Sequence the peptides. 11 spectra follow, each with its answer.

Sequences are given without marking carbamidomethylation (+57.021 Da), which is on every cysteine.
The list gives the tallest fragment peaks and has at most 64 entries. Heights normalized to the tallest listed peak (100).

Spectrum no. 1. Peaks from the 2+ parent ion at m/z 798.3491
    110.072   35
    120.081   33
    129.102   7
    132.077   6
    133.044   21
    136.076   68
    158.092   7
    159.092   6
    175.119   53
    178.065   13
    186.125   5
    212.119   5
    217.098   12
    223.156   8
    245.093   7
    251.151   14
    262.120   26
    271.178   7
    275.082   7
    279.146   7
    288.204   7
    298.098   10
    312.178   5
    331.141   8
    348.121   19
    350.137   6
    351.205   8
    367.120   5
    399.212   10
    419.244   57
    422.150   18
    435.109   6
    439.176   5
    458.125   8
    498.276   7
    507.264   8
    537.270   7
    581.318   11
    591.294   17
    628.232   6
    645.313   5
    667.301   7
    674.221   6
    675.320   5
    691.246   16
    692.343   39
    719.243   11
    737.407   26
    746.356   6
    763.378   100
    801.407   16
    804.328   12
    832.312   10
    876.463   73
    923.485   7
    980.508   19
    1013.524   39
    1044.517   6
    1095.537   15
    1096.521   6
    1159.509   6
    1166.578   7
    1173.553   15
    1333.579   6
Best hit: DSYADGWGVM[Oxidation]VSHR (confidence 95%)
Mods: oxidation on M10; Chemical formula: C68H98N20O23S; Calculated mass: 1594.6834 Da; Share of listed intensity explained: 32%; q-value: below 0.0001; Precursor neutral mass: 1594.684 Da; Residues whose order the peaks leave open: D1-A4, G6-W7, G8-V9
Peak assignments: 110.072 [immonium H], 136.076 [immonium Y], 158.092 [y1-NH3], 159.092 [immonium W], 175.119 [y1], 312.178 [y2], 348.121 [b3-H2O], 350.137 [internal YAD], 399.212 [y3], 498.276 [y4], 581.318 [y5-CH4SO], 645.313 [y5], 737.407 [y7-CH4SO], 801.407 [y7], 923.485 [y8-CH4SO], 980.508 [y9-CH4SO], 1044.517 [y9], 1095.537 [y10-CH4SO], 1159.509 [y10], 1166.578 [y11-CH4SO]
Probable co-eluting peptide: FNCCHLATGDMLR (2+, m/z 797.85): 262.120 [b2], 288.204 [y2], 419.244 [y3], 422.150 [b3], 591.294 [y5], 692.343 [y6], 719.243 [b5], 763.378 [y7], 876.463 [y8], 1013.524 [y9], 1173.553 [y10], 1333.579 [y11]

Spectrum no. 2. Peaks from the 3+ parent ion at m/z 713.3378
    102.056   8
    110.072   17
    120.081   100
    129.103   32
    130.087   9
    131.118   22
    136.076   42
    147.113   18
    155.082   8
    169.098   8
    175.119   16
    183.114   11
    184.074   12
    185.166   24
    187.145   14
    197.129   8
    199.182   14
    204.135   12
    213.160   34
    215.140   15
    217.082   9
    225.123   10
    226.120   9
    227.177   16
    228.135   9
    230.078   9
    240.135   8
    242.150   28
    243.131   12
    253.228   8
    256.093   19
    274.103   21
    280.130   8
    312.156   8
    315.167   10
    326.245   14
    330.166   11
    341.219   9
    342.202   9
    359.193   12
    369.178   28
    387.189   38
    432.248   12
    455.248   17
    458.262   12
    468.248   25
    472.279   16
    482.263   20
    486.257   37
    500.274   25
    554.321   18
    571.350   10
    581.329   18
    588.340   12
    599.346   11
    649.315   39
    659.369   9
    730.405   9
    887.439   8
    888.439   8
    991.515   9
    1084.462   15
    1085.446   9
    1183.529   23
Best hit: INDTNGAGDAFAGGFAAGVVEGK (confidence 90%)
Mods: none; Chemical formula: C92H140N26O33; Calculated mass: 2137.0076 Da; Share of listed intensity explained: 23%; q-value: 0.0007; Precursor neutral mass: 2136.992 Da; Residues whose order the peaks leave open: I1-N2, D3-A12, G13-F15, G18-V19, V20-E21
Peak assignments: 102.056 [immonium E], 120.081 [immonium F], 129.103 [y1-H2O], 130.087 [y1-NH3], 147.113 [y1], 204.135 [y2], 228.135 [b2], 315.167 [a3], 432.248 [y4], 588.340 [y6], 659.369 [y7], 730.405 [y8], 991.515 [y11]

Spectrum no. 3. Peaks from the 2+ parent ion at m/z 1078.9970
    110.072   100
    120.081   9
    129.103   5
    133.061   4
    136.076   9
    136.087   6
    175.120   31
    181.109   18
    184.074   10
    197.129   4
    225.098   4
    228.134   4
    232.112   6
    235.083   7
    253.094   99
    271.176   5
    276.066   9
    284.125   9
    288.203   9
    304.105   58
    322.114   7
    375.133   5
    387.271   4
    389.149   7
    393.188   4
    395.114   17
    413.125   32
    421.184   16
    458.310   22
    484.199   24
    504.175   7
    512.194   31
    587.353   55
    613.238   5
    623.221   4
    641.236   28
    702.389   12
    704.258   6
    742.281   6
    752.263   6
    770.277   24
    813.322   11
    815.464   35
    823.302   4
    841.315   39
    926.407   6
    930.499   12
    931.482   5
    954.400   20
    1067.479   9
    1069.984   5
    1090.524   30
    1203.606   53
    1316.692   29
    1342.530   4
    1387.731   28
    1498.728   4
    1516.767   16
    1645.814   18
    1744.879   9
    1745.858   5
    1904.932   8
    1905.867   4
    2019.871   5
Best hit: HDCVEEAILCDIDEAVIR (confidence 99%)
Mods: only the fixed ones; Chemical formula: C89H145N25O33S2; Calculated mass: 2155.9878 Da; Share of listed intensity explained: 80%; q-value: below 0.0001; Precursor neutral mass: 2155.979 Da; Residues whose order the peaks leave open: H1-D2, I12-D13
Peak assignments: 110.072 [immonium H], 175.120 [y1], 225.098 [a2], 235.083 [b2-H2O], 253.094 [b2], 271.176 [y2-NH3], 276.066 [internal DC], 288.203 [y2], 375.133 [internal DCV], 387.271 [y3], 389.149 [internal CVE], 395.114 [b3-H2O], 413.125 [b3], 458.310 [y4], 484.199 [a4], 504.175 [internal DCVE], 512.194 [b4], 587.353 [y5], 613.238 [a5], 623.221 [b5-H2O], 641.236 [b5], 742.281 [a6], 752.263 [b6-H2O], 770.277 [b6], 813.322 [a7], 815.464 [y7], 823.302 [b7-H2O], 841.315 [b7], 926.407 [b16-H2O++], 930.499 [y8], 954.400 [b8], 1067.479 [b9], 1090.524 [y9], 1203.606 [y10], 1316.692 [y11], 1342.530 [b11], 1387.731 [y12], 1516.767 [y13], 1645.814 [y14], 1744.879 [y15], 1904.932 [y16]

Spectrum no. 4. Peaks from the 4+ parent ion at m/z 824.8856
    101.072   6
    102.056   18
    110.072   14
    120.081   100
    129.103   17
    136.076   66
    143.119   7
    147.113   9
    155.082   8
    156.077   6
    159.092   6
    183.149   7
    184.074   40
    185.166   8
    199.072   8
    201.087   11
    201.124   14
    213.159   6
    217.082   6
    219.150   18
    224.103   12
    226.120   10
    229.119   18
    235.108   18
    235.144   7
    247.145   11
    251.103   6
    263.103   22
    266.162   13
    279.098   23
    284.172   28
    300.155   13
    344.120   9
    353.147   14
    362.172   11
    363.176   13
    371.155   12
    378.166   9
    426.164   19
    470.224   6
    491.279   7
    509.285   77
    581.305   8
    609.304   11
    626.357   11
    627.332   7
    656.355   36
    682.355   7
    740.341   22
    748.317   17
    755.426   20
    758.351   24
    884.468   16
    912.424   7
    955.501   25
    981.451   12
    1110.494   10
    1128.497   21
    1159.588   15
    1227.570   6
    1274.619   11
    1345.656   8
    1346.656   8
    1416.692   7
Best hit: LGLGGGGDMPGSEVYDFVEAADGFAEVFPQHK (confidence 90%)
Mods: none; Chemical formula: C148H214N36O48S; Calculated mass: 3295.5132 Da; Share of listed intensity explained: 83%; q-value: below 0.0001; Precursor neutral mass: 3295.513 Da; Residues whose order the peaks leave open: L1-M9, P10-G11, S12-E13, Y15-E19, G23-F24, P29-Q30
Peak assignments: 101.072 [immonium Q], 102.056 [immonium E], 110.072 [immonium H], 120.081 [immonium F], 129.103 [y1-H2O], 136.076 [immonium Y], 143.119 [a2], 147.113 [y1], 155.082 [internal PG], 199.072 [internal SE-H2O], 201.087 [internal EA], 201.124 [internal EV-CO], 217.082 [internal SE], 219.150 [internal FV-CO], 226.120 [internal PQ], 229.119 [internal EV], 235.108 [internal DF-CO], 247.145 [internal FV], 251.103 [internal YD-CO], 263.103 [internal DF], 266.162 [y2-H2O], 279.098 [internal YD], 284.172 [y2], 300.155 [internal VEA], 362.172 [internal DFV], 363.176 [internal PQH], 371.155 [internal PGSE], 378.166 [internal VYD], 426.164 [internal YDF], 470.224 [internal PGSEV], 509.285 [y4], 609.304 [b8-H2O], 656.355 [y5], 740.341 [b9-H2O], 755.426 [y6], 758.351 [b9], 884.468 [y7], 912.424 [b11], 955.501 [y8], 981.451 [b12-H2O], 1110.494 [b13-H2O], 1128.497 [b13], 1159.588 [y10], 1227.570 [b14], 1274.619 [y11], 1345.656 [y12], 1346.656 [y12 isotope], 1416.692 [y13]

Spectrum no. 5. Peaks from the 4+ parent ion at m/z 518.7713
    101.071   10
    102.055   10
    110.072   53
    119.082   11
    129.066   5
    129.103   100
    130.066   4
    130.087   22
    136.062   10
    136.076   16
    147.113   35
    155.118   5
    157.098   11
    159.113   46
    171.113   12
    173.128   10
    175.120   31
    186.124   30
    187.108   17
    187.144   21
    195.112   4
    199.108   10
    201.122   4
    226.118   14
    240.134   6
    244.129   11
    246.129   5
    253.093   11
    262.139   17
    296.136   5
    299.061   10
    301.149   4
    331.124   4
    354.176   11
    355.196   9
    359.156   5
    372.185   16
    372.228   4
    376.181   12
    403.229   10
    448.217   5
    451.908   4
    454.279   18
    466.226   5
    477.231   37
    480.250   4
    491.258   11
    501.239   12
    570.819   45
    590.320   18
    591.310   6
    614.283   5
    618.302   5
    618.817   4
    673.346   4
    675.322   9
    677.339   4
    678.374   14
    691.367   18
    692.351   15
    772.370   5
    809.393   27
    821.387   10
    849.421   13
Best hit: VSAHDKGTGKAESITITNDK (confidence 90%)
Mods: none; Chemical formula: C86H146N26O33; Calculated mass: 2071.0546 Da; Share of listed intensity explained: 48%; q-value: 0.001; Precursor neutral mass: 2071.056 Da; Residues whose order the peaks leave open: V1-S2, A3-K10, A11-E12, S13-I14
Peak assignments: 102.055 [immonium E], 110.072 [immonium H], 129.103 [y1-H2O], 130.087 [y1-NH3], 147.113 [y1], 159.113 [a2], 187.108 [b2], 240.134 [b3-H2O], 244.129 [y2-H2O], 262.139 [y2], 296.136 [internal SAH], 301.149 [internal DKG], 331.124 [internal TND], 359.156 [y3-NH3], 376.181 [y3], 477.231 [y4], 491.258 [b10++], 590.320 [y5], 591.310 [b12++], 673.346 [y6-H2O], 677.339 [b7-H2O], 691.367 [y6]

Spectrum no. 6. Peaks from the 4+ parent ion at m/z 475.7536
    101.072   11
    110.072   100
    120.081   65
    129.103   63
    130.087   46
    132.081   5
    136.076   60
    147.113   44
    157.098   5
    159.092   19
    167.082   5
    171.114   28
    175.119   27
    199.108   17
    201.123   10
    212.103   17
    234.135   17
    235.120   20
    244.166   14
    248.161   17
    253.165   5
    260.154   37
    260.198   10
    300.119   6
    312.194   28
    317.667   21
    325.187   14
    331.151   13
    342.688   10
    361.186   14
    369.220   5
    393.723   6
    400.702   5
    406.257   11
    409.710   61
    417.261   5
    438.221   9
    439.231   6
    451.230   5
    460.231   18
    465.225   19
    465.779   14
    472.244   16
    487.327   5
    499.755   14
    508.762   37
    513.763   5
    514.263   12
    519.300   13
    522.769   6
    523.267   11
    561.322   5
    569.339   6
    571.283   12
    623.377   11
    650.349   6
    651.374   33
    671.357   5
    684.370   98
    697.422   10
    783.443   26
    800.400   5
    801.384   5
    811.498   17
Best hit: IGRIEDVTPTPSDSTRR (confidence 99%)
Mods: none; Chemical formula: C78H134N26O29; Calculated mass: 1898.9810 Da; Share of listed intensity explained: 35%; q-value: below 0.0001; Precursor neutral mass: 1898.985 Da; Residues whose order the peaks leave open: I1-G2, R3-E5, S14-R16
Peak assignments: 171.114 [b2], 175.119 [y1], 260.154 [y4++], 300.119 [internal PSD], 317.667 [y5++], 342.688 [b6++], 361.186 [y6++], 400.702 [y7-H2O++], 409.710 [y7++], 451.230 [y8-H2O++], 460.231 [y8++], 499.755 [y9-H2O++], 508.762 [y9++], 514.263 [internal RIED], 519.300 [y4], 569.339 [b5], 684.370 [b6], 783.443 [b7], 800.400 [y7-H2O], 801.384 [y7-NH3]

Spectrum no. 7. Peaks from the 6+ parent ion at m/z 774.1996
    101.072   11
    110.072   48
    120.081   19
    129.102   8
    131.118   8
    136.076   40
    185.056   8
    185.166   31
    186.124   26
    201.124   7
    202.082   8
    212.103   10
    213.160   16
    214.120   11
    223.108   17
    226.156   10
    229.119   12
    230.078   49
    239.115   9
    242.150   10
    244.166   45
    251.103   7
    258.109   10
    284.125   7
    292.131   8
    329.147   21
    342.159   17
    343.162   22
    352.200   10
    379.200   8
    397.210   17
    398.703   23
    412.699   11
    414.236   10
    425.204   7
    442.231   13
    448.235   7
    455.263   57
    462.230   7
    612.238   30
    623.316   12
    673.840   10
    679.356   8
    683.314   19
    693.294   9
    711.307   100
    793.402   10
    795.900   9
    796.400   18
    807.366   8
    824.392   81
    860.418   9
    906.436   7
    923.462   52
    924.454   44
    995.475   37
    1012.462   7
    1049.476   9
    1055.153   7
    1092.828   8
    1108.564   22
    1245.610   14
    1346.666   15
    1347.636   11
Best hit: STDHGNVLVLDNVIQCTERDEFSYQEMITHLAMNSHPNPK (confidence 90%)
Mods: only the fixed ones; Chemical formula: C197H307N57O67S3; Calculated mass: 4639.1530 Da; Share of listed intensity explained: 91%; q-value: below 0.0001; Precursor neutral mass: 4639.154 Da; Residues whose order the peaks leave open: S1-N6, L10-V13, C16-F22, S23-Q25, M27-I28, S35-H36, P37-N38, P39-K40
Peak assignments: 101.072 [immonium Q], 110.072 [immonium H], 120.081 [immonium F], 129.102 [y1-H2O], 136.076 [immonium Y], 185.166 [internal VL-CO], 186.124 [internal NV-CO], 201.124 [internal LD-CO], 202.082 [internal NS], 212.103 [internal PN], 213.160 [internal VL], 214.120 [internal NV], 223.108 [internal SY-CO], 226.156 [y2-H2O], 229.119 [internal LD], 230.078 [internal DN], 239.115 [internal TH], 242.150 [internal IQ], 244.166 [y2], 251.103 [internal SY], 258.109 [internal QE], 292.131 [internal YQ], 329.147 [internal DNV], 343.162 [internal LDN], 352.200 [internal ITH], 412.699 [b8++], 442.231 [internal VLDN], 455.263 [y4], 462.230 [b9++], 612.238 [b6], 623.316 [y11++], 673.840 [y12++], 679.356 [y6], 683.314 [a7], 693.294 [b7-H2O], 711.307 [b7], 793.402 [y7], 795.900 [y14++], 796.400 [a8], 807.366 [b8-NH3], 824.392 [b8], 860.418 [y15++], 906.436 [b9-NH3], 923.462 [b9], 924.454 [y8], 995.475 [y9], 1012.462 [y25+++], 1049.476 [y18++], 1055.153 [y26+++], 1092.828 [y27+++], 1108.564 [y10], 1245.610 [y11], 1346.666 [y12], 1347.636 [b13-NH3]

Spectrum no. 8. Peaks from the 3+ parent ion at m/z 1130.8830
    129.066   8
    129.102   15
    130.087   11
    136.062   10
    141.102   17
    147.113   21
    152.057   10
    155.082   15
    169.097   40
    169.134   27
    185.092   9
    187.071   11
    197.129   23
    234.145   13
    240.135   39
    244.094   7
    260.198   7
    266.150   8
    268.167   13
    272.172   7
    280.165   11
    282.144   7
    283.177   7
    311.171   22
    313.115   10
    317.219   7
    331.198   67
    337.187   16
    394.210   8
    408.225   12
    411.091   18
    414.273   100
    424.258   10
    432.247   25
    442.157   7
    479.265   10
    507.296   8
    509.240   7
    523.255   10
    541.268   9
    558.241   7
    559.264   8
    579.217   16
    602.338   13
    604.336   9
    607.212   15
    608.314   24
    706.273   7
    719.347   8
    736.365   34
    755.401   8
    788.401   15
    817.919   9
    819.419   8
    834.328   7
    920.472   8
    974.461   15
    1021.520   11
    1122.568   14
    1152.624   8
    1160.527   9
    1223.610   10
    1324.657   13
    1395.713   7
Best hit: NDT[Phospho]PVVQPTTSTAPVPAPAAATTTTTNTTATPSK (confidence 99%)
Mods: phosphorylation on T3; Chemical formula: C140H233N38O57P; Calculated mass: 3389.6239 Da; Share of listed intensity explained: 53%; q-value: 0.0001; Precursor neutral mass: 3389.627 Da; Residues whose order the peaks leave open: N1-T3, P4-V5, P8-A17, P18-A20, N27-T28, T29-A30
Peak assignments: 129.102 [y1-H2O], 130.087 [y1-NH3], 147.113 [y1], 234.145 [y2], 240.135 [internal APA], 266.150 [internal PAP], 268.167 [internal APV], 311.171 [internal APAA], 313.115 [b3-H3PO4], 331.198 [y3], 337.187 [internal PAPA], 408.225 [internal PAPAA], 411.091 [b3], 424.258 [internal PVVQ], 432.247 [y4], 479.265 [internal PAPAAA], 509.240 [b5-H3PO4], 579.217 [a5], 604.336 [y6], 607.212 [b5], 608.314 [b6-H3PO4], 706.273 [b6], 736.365 [b7-H3PO4], 817.919 [y17++], 819.419 [y8], 834.328 [b7], 920.472 [y9], 1021.520 [y10], 1122.568 [y11], 1223.610 [y12], 1324.657 [y13], 1395.713 [y14]

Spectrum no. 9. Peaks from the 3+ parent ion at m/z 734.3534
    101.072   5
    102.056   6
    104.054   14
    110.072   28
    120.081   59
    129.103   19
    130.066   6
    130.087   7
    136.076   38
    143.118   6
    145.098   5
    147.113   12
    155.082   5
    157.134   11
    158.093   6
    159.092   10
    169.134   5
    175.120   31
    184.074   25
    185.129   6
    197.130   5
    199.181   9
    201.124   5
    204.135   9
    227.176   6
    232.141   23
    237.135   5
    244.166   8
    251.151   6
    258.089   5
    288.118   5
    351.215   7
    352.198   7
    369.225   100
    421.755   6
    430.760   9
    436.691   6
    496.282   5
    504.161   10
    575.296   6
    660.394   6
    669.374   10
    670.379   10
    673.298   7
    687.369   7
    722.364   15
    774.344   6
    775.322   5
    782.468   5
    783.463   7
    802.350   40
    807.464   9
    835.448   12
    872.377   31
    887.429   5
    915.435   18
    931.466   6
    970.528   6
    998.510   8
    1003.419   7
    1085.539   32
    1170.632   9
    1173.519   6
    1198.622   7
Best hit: RGEGSWEILGIMPCMDPPR (confidence 90%)
Mods: only the fixed ones; Chemical formula: C94H149N27O28S3; Calculated mass: 2200.0228 Da; Share of listed intensity explained: 44%; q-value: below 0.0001; Precursor neutral mass: 2200.038 Da; Residues whose order the peaks leave open: R1-W6, C14-D16
Peak assignments: 102.056 [immonium E], 104.054 [immonium M], 158.093 [y1-NH3], 159.092 [immonium W], 175.120 [y1], 351.215 [y3-H2O], 352.198 [y3-NH3], 369.225 [y3], 436.691 [y7++], 504.161 [internal PCMD], 673.298 [b6], 775.322 [y6], 802.350 [b7], 872.377 [y7], 915.435 [b8], 1003.419 [y8], 1085.539 [b10], 1170.632 [a11], 1173.519 [y10], 1198.622 [b11]

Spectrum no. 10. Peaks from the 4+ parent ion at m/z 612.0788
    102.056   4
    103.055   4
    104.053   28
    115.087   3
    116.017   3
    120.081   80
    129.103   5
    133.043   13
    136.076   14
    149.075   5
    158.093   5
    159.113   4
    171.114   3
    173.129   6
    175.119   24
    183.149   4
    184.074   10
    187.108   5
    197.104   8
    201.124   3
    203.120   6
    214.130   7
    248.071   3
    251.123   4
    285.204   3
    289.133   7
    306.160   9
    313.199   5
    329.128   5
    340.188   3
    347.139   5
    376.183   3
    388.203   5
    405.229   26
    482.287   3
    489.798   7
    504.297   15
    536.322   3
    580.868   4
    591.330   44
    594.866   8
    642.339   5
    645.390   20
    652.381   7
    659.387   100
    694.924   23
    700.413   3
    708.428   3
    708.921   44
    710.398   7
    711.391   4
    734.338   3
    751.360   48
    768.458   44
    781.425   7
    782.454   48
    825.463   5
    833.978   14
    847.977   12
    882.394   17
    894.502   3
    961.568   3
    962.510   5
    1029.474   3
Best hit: GRVPLEGIRPIEVFMCSVVMR (confidence 99%)
Mods: only the fixed ones; Chemical formula: C107H181N31O28S3; Calculated mass: 2444.2854 Da; Share of listed intensity explained: 75%; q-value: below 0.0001; Precursor neutral mass: 2444.286 Da; Residues whose order the peaks leave open: G1-R2, P4-E6, G7-R9, P10-I11
Peak assignments: 102.056 [immonium E], 104.053 [immonium M], 120.081 [immonium F], 133.043 [immonium C(cam)], 158.093 [y1-NH3], 159.113 [internal SV-CO], 171.114 [internal GI], 175.119 [y1], 187.108 [internal SV], 197.104 [b2-NH3], 203.120 [y3++], 214.130 [b2], 248.071 [internal CS], 285.204 [a3], 289.133 [y2-NH3], 306.160 [y2], 313.199 [b3], 329.128 [internal CSV-H2O], 340.188 [internal PLE], 347.139 [internal CSV], 376.183 [y6++], 388.203 [y3-NH3], 405.229 [y3], 489.798 [b9++], 504.297 [y4], 591.330 [y5], 594.866 [b11++], 652.381 [b6], 659.387 [b12++], 700.413 [b13-NH3++], 708.921 [b13++], 734.338 [y6-NH3], 751.360 [y6], 782.454 [b14++], 847.977 [b15++], 882.394 [y7], 961.568 [b9-NH3], 962.510 [b17-H2O++], 1029.474 [y8]

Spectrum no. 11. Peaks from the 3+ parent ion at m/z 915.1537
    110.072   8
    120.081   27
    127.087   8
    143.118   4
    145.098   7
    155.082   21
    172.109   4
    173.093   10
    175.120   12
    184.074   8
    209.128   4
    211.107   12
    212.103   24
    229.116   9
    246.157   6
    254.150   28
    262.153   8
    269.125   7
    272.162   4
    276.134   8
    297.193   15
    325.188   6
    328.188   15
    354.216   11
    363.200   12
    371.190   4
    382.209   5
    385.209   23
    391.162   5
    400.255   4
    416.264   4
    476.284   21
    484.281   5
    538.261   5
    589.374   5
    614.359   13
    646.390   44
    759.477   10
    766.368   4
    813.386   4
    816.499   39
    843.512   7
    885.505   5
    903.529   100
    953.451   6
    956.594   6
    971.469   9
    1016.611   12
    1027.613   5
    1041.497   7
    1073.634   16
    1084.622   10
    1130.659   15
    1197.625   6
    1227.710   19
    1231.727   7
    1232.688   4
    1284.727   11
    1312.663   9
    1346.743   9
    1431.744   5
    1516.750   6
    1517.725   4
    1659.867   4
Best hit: ATVFQDATHILDFGPGGISGLGILTSR (confidence 99%)
Mods: none; Chemical formula: C123H195N33O38; Calculated mass: 2742.4341 Da; Share of listed intensity explained: 70%; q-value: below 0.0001; Precursor neutral mass: 2742.439 Da; Residues whose order the peaks leave open: A1-T2, F4-H9
Peak assignments: 110.072 [immonium H], 120.081 [immonium F], 145.098 [a2], 155.082 [b2-H2O], 173.093 [b2], 175.120 [y1], 212.103 [internal GPG], 254.150 [b3-H2O], 262.153 [y2], 269.125 [internal GPGG], 272.162 [b3], 276.134 [internal FQ], 325.188 [internal PGGI], 363.200 [y3], 391.162 [internal FQD], 476.284 [y4], 589.374 [y5], 614.359 [y13++], 646.390 [y6], 759.477 [y7], 816.499 [y8], 903.529 [y9], 953.451 [b9-H2O], 971.469 [b9], 1016.611 [y10], 1073.634 [y11], 1130.659 [y12], 1197.625 [b11], 1227.710 [y13], 1284.727 [y14], 1312.663 [b12], 1516.750 [b14]

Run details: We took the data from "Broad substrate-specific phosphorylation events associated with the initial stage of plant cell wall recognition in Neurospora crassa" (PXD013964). The analysed material came from Neurospora crassa. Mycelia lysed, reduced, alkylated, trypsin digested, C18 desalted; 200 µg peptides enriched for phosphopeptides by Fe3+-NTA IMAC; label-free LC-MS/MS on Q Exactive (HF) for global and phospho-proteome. Cleaved with trypsin.